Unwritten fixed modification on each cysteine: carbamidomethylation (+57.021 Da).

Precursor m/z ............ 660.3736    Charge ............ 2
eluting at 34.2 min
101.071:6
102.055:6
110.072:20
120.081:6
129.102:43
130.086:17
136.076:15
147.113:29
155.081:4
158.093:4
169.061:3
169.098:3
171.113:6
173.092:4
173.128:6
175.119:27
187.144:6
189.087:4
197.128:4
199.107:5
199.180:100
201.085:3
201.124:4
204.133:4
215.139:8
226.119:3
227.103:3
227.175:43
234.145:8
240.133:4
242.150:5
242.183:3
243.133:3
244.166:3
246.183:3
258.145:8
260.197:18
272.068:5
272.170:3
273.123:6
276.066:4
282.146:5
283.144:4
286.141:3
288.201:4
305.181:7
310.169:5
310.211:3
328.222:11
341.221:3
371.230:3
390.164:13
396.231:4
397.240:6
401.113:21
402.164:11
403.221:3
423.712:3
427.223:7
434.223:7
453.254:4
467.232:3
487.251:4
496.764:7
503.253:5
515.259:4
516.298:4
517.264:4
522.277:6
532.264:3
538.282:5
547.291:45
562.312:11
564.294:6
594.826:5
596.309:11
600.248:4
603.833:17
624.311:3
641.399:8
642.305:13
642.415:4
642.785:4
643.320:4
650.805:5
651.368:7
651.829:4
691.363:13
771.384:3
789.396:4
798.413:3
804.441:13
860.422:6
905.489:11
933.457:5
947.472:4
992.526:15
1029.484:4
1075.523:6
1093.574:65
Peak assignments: y1 147.113 | y2 234.145 | y3 305.181 | y4 434.223 | y5 562.312 | y6 691.363 | y7 804.441 | y8 905.489 | y8(2+) 453.254 | y9 992.526 | y9(2+) 496.764 | y10 1093.574 | y10(2+) 547.291 | y11(2+) 603.833 | b2 227.175 | b3 328.222 | b5 516.298 | y1-18 129.102 | y1-17 130.086 | y10-18(2+) 538.282 | y11-18(2+) 594.826 | b3-18 310.211 | b4-18 397.240 | a2 199.180 | precursor-18(2+) 651.368 | int(EA-28) 173.092 | int(IT-28) 187.144 | int(TS) 189.087 | int(IT-18) 197.128 | int(EA) 201.085 | int(IT) 215.139 | int(EK-18) 240.133 | int(LE) 243.133 | int(EK) 258.145 | int(LEK) 371.230 | int(ITST) 403.221 | imm E 102.055
Match: IITSTLEKEASK - 0.99
Mods: none | Molecular formula: C57H102N14O21 | Calculated mass: 1318.7344 Da | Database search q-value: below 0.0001 | Order not fixed by the main ion series: none

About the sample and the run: Biological source: Mus musculus. Recorded for this sample: strain: C57BL/6; material: jejunum enterocytes. Peptides were produced with trypsin as the protease. The peptide ions were fragmented by HCD.